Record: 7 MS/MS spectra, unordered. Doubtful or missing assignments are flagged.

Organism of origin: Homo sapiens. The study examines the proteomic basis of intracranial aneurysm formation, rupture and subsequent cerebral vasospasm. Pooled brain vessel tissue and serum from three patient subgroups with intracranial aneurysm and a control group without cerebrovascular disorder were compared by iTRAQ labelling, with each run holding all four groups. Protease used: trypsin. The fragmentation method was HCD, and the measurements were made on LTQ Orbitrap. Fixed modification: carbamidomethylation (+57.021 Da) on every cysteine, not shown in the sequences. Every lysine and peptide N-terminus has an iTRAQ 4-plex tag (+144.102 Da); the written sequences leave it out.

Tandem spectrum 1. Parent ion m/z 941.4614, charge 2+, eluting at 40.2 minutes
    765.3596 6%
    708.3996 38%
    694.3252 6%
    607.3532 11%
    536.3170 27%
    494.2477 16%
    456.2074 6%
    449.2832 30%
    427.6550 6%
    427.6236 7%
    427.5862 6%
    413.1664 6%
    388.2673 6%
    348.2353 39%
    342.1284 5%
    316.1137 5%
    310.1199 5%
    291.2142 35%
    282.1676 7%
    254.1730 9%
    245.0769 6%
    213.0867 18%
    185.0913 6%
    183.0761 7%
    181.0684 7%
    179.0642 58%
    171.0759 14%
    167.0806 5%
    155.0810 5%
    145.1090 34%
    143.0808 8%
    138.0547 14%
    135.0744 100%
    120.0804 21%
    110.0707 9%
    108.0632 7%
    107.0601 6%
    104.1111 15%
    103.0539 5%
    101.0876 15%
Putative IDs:
1) HPDEAAFFDTASTGK	99%
Share of listed intensity explained: 48%; Backbone bonds with an ion: 10 of 14; Protein match: Fibrinogen alpha chain (FGA, P02671); Location: 513-527; Order taken from the database: P2-D3, E4-A5, F7-D9
Labelled peaks: [(291.21, "y(1)"), (348.24, "y(2)"), (449.28, "y(3)"), (536.32, "y(4)"), (607.35, "y(5)"), (708.40, "y(6)"), (282.17, "b(1)"), (494.25, "b(3)"), (694.33, "b(5)"), (765.36, "b(6)"), (254.17, "a(1)"), (316.11, "internal DEA"), (342.13, "internal PDE"), (413.17, "internal PDEA"), (110.07, "imm H"), (120.08, "imm F"), (145.11, "intact tag")]

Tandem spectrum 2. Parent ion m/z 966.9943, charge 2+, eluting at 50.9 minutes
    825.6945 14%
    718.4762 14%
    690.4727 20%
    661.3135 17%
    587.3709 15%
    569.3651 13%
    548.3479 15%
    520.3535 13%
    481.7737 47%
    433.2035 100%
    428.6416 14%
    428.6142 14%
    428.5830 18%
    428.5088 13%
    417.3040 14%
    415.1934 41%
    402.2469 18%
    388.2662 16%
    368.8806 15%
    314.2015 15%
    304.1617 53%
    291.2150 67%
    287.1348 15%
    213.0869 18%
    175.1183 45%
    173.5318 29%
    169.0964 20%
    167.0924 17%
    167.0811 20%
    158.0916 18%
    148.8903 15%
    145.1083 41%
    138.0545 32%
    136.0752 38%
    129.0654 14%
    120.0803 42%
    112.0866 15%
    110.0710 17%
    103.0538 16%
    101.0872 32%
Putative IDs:
1) KTSLEDFYLDEER	99%
Share of listed intensity explained: 53%; Backbone bonds with an ion: 7 of 12; Order taken from the database: T2-L4, E5-D6, F7-Y8, L9-D10
Labelled peaks: [(175.12, "y(1)"), (304.16, "y(2)"), (433.20, "y(3)"), (661.31, "y(5)"), (417.30, "b(1)"), (718.48, "b(4)"), (481.77, "b(6)(2+)"), (158.09, "y(1)-NH3"), (287.13, "y(2)-NH3"), (415.19, "y(3)-H2O"), (587.37, "b(3)-H2O"), (690.47, "a(4)"), (112.09, "imm R-NH3"), (120.08, "imm F"), (136.08, "imm Y"), (145.11, "intact tag")]

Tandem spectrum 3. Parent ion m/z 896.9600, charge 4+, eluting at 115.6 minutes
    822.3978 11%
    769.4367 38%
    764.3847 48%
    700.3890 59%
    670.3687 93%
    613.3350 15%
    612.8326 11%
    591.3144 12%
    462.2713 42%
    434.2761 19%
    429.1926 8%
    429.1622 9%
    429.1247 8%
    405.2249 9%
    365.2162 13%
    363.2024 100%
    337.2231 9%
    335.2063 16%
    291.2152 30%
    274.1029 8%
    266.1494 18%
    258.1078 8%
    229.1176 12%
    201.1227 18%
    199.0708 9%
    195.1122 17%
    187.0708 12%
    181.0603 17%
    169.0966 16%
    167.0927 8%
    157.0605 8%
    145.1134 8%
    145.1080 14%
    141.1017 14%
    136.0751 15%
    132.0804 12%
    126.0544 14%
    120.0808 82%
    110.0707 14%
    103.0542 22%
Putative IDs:
1) YPPPAVESDAADIVFLIDSSEGVRPDGFAHIR	60%
2) something unlisted	40%
Labelled peaks: [(700.39, "y(6)"), (612.83, "y(11)(2+)"), (764.38, "y(14)(2+)"), (405.22, "b(2)"), (670.37, "b(5)"), (769.44, "b(6)"), (141.10, "internal PA-CO"), (169.10, "internal PA"), (187.07, "internal DA"), (195.11, "internal PP"), (201.12, "internal VE-CO"), (229.12, "internal VE"), (258.11, "internal DAA"), (266.15, "internal PPA"), (274.10, "internal SDA"), (363.20, "internal PPPA"), (365.22, "internal PPAV"), (462.27, "internal PPPAV"), (591.31, "internal PPPAVE"), (110.07, "imm H"), (120.08, "imm F"), (136.08, "imm Y"), (145.11, "intact tag"), (613.34, "y(11)(2+) iso1")]

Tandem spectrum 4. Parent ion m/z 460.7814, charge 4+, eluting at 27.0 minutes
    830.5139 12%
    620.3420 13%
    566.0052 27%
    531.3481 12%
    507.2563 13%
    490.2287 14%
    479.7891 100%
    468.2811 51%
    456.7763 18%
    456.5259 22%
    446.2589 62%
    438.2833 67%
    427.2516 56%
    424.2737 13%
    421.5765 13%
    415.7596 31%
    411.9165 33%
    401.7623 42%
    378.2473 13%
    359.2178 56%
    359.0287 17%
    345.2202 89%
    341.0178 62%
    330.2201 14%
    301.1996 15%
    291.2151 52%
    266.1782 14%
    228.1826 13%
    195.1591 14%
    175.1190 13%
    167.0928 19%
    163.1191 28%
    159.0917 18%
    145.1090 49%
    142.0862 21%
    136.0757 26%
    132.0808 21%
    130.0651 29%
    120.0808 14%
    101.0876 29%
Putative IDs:
1) IKEIKENDFK	90%
Share of listed intensity explained: 24%; Backbone bonds with an ion: 3 of 9; Protein match: Asporin (ASPN, Q9BXN1); Location: 114-123; Order taken from the database: I1-E3, I4-D8
Labelled peaks: [(291.22, "y(1)"), (438.28, "y(2)"), (330.22, "b(3)(2+)"), (468.28, "b(8)(3+)"), (378.25, "b(4)-NH3(2+)"), (456.53, "p-NH3(4+)"), (120.08, "imm F"), (145.11, "intact tag"), (456.78, "p-NH3(4+) iso1")]

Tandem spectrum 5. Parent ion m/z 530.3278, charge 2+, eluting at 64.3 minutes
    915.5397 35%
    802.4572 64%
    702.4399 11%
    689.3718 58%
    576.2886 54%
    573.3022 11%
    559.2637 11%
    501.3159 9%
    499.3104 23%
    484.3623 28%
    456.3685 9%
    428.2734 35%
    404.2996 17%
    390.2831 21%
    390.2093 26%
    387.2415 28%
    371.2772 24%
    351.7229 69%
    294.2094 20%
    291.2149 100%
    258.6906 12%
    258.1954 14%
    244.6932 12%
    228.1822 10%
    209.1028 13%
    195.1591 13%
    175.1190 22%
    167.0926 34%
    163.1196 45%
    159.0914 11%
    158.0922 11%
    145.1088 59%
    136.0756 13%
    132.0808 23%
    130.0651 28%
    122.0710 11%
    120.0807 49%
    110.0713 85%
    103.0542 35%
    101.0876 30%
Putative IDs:
1) LLLWSQR	99%
Share of listed intensity explained: 33%; Backbone bonds with an ion: 5 of 6; Protein match: Plectin (PLEC, Q15149); Location: 301-307; Order taken from the database: S5-Q6
Labelled peaks: [(175.12, "y(1)"), (390.21, "y(3)"), (576.29, "y(4)"), (689.37, "y(5)"), (802.46, "y(6)"), (258.20, "b(1)"), (371.28, "b(2)"), (484.36, "b(3)"), (158.09, "y(1)-NH3"), (559.26, "y(4)-NH3"), (456.37, "a(3)"), (159.09, "imm W"), (145.11, "intact tag")]

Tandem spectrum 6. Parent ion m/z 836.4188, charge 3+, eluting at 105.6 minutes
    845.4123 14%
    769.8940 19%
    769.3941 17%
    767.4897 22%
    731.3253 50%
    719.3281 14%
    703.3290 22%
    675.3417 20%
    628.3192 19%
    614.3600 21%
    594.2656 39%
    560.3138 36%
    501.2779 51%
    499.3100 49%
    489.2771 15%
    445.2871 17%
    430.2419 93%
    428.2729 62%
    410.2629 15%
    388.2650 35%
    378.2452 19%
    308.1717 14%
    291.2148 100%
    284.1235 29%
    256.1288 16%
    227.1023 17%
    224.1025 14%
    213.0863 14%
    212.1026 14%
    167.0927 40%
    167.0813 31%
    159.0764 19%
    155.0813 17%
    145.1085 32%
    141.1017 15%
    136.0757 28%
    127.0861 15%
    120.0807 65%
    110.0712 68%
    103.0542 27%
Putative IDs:
1) YDGNHIPGSPLQFYVDAINSR	90%
Share of listed intensity explained: 32%; Backbone bonds with an ion: 6 of 20; Protein match: Filamin-C (FLNC, Q14315); Location: 1840-1860; Order taken from the database: D2-N4, I6-V15, I18-R21
Labelled peaks: [(489.28, "y(4)"), (560.31, "y(5)"), (675.34, "y(6)"), (308.17, "b(1)"), (594.27, "b(4)"), (731.33, "b(5)"), (703.33, "a(5)"), (110.07, "imm H"), (120.08, "imm F"), (136.08, "imm Y"), (145.11, "intact tag")]

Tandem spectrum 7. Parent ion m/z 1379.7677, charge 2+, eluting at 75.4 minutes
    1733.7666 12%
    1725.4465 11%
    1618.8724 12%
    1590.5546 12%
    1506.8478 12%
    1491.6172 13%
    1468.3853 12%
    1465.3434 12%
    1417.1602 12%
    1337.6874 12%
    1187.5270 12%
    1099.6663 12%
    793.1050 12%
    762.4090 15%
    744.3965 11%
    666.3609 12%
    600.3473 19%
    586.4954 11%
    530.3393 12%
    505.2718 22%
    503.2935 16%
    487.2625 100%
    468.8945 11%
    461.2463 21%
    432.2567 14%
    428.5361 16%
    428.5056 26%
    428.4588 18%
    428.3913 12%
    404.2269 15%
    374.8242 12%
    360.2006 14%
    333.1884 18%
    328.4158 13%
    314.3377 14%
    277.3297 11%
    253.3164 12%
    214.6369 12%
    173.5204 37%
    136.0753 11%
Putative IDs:
1) STATISGLKPGVDYTITVYAVTGR	90%
Share of listed intensity explained: 40%; Backbone bonds with an ion: 7 of 23; Protein match: Fibronectin (FN1, P02751); Location: 1592-1615; Order taken from the database: S1-T2, I5-G7, L8-V18, V21-R24
Labelled peaks: [(432.26, "y(4)"), (503.29, "y(5)"), (666.36, "y(6)"), (333.19, "b(2)"), (404.23, "b(3)"), (505.27, "b(4)"), (762.41, "b(7)"), (487.26, "b(4)-H2O"), (600.35, "b(5)-H2O"), (744.40, "b(7)-H2O"), (530.34, "internal SGLK"), (136.08, "imm Y")]